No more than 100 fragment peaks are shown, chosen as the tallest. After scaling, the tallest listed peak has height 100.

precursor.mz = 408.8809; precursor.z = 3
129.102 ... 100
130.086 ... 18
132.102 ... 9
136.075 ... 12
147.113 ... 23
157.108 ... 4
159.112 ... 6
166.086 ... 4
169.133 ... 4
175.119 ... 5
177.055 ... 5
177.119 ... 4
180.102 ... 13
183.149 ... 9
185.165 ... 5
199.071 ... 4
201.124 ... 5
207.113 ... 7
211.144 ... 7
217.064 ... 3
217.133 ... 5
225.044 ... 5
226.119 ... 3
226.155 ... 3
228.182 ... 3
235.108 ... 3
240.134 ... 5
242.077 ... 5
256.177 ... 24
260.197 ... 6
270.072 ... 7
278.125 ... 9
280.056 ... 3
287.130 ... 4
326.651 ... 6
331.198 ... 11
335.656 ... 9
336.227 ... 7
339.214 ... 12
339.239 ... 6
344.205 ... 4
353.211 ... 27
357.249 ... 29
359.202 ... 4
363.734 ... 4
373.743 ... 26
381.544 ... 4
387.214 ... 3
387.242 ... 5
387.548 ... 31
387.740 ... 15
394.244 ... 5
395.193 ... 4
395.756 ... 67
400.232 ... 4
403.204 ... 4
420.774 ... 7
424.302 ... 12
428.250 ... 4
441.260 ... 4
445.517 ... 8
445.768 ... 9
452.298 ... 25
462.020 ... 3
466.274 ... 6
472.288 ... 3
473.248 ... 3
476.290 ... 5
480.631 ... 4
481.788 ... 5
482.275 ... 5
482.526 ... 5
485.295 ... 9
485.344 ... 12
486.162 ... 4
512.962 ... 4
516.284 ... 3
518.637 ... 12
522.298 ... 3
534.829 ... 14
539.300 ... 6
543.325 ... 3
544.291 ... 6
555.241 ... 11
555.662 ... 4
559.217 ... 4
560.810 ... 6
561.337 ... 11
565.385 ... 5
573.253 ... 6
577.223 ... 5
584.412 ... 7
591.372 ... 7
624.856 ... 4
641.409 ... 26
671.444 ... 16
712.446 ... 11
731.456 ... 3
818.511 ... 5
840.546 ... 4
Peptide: M[+15.9949]DGSFSVKPLK, 0.90
Elemental formula: C54H89N13O17S
Calculated mass: 1223.6220 Da
Mass error: -0.9 ppm
Matched intensity: 30%
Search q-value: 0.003
Taxon: Homo sapiens
Precursor neutral mass: 1223.621 Da
Stretches of unproven order: G3-S4
Labelled peaks:
147.113 → y1
260.197 → y2
357.249 → y3
485.344 → y4
584.412 → y5
671.444 → y6
336.227 → y6(2+)
818.511 → y7
481.788 → y9(2+)
539.300 → y10(2+)
129.102 → y1-18
130.086 → y1-17
339.239 → y3-18
199.071 → b2-64
577.223 → b6-64
387.548 → prec-64(3+)
403.204 → prec-17(3+)

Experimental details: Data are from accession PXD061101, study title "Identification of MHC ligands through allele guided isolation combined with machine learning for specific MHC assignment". The sample was sourced from Homo sapiens. W6/32 immunoprecipitation of MHC class I from CHAPS lysates, TFA elution, split onto C18 Sep-Pak with 5/20/35/50% ACN or sequential elution, C18 desalting; nanoLC (EASY-nLC 1200, C18-AQ, 44 min) on Orbitrap Exploris 480 / Q Exactive, DDA. Recorded for this sample: strain: LP-1; material: cell line MHC class I immunopeptides; extract: sequential acetonitrile elution (mix). No protease was used to prepare these peptides. The fragments were produced by HCD.